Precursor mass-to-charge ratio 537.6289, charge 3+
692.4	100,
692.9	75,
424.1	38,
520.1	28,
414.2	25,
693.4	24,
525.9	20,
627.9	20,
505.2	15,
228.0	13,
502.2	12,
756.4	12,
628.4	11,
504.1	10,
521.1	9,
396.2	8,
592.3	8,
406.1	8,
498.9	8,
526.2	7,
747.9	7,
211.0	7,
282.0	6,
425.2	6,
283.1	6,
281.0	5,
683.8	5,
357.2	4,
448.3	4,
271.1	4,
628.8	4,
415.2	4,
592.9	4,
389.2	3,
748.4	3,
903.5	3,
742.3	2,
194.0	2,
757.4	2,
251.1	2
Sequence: VQEAQANNSRRPIK, 0.90
PTMs: none
Formula: C66H115N25O22
Intensity explained: 30%
Backbone bonds with an ion: 2 of 13
Species: Acidithiobacillus caldus
Measured neutral mass: 1609.865 Da
Order not fixed by the main ion series: V1-Q2, E3-A4, Q5-K14
Peak identities: y10^2 at 592.3 | y12^2 at 692.4 | b2 at 228.0 | b2-NH3 at 211.0 | y11^2 or b11^2 at 627.9 | y6 or y13^2 at 756.4

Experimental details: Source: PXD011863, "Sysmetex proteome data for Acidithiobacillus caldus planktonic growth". Organism(s): Acidithiobacillus caldus. Recorded for this sample: material: planktonic cells. Proteins were subjected to digestion with trypsin. The spectra were recorded on LTQ Orbitrap Elite. Fragment m/z values are accurate only to about 0.5.